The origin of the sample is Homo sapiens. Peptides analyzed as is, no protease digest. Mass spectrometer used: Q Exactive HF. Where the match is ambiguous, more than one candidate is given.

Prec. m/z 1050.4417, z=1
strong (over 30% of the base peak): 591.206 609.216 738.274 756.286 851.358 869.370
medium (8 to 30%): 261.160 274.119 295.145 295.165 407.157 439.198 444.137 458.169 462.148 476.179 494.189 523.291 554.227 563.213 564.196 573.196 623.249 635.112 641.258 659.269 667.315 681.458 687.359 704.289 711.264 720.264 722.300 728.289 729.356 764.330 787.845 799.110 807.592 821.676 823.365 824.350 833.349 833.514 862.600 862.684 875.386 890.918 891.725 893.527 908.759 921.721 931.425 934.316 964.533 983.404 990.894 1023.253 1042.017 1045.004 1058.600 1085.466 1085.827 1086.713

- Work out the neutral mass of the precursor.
  Neutral mass: 1049.434 Da; formula: (m/z − 1.00728) × 1.

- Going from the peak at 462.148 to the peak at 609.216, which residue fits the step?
  A residue mass of 147.068, that of phenylalanine (F), matches the observed gap of 147.068.

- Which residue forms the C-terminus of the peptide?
  It is tyrosine (Y).

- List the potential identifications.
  {"DSDGSFFLY": 0.98}

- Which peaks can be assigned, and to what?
  b7 (756.286); b7-H2O (738.274); b6-H2O (591.206); b8 (869.370); b8-H2O (851.358); b6 (609.216); b5-H2O (444.137); b5 (462.148); int. GSFF (439.198); int. DGSF (407.157); y2 (295.165); a7 (728.289)

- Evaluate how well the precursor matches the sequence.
  The calculated value is m/z 1050.4415, and the resulting error is +0.2 ppm.